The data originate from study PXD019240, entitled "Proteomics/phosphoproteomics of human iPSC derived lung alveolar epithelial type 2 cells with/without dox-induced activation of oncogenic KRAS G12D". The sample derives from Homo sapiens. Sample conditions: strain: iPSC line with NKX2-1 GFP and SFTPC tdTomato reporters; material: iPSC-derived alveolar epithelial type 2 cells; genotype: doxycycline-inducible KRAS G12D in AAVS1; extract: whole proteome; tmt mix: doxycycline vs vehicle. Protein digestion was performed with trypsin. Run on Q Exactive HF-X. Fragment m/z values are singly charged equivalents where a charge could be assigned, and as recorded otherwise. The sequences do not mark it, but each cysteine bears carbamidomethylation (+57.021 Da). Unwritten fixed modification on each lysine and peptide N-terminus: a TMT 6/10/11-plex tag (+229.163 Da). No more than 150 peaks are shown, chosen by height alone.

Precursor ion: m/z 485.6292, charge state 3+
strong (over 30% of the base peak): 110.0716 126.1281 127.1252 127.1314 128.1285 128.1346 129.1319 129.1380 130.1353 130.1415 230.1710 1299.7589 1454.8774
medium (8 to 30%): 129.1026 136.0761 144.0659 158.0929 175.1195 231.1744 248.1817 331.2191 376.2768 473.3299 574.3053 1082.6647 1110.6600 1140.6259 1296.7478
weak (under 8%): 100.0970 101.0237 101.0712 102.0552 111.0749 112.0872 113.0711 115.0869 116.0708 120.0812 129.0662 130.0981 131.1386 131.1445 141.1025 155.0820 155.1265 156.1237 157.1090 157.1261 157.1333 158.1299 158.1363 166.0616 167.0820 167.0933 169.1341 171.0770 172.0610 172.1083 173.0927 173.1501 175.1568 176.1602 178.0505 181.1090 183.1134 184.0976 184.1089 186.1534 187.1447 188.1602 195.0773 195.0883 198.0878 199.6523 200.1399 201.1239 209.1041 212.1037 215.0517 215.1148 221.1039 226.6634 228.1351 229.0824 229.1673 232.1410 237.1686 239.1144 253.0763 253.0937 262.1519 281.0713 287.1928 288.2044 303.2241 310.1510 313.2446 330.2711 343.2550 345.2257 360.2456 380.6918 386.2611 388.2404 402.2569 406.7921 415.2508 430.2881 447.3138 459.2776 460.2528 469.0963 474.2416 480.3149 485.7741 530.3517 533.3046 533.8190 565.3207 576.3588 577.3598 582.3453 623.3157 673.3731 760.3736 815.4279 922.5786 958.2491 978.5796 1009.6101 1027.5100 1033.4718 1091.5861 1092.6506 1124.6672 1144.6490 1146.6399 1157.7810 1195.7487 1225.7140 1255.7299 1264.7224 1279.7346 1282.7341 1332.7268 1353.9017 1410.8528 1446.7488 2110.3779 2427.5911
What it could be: {"TAYKSTIGR": "probable, 90%"}
Modifications: only the fixed ones
Error: -0.1 ppm
Backbone bonds with an ion: 8 of 8
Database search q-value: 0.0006
From protein: Annexin A4 (ANXA4, P09525)
Residues: 54-62
Neutral mass: 1453.866 Da
Residues the ladder does not order: none
Labelled peaks: 175.1195 [y1] | 232.1410 [y2] | 345.2257 [y3] | 533.3046 [y5] | 1124.6672 [y8] | 331.2191 [b1] | 402.2569 [b2] | 565.3207 [b3] | 922.5786 [b4] | 1009.6101 [b5] | 1110.6600 [b6] | 157.1090 [y1-H2O] | 158.0929 [y1-NH3] | 215.1148 [y2-NH3] | 1092.6506 [b6-H2O] | 303.2241 [a1] | 1082.6647 [a6] | 1454.8774 [p] | 112.0872 [imm. R-NH3] | 136.0761 [imm. Y] | 230.1710 [tag ion] | 126.1281 [reporter ion] | 127.1252 [reporter ion] | 127.1314 [reporter ion] | 128.1285 [reporter ion] | 128.1346 [reporter ion] | 129.1319 [reporter ion] | 129.1380 [reporter ion] | 130.1353 [reporter ion] | 130.1415 [reporter ion] | 131.1386 [reporter ion] | 131.1445 [reporter ion] | 231.1744 [tag ion isotope]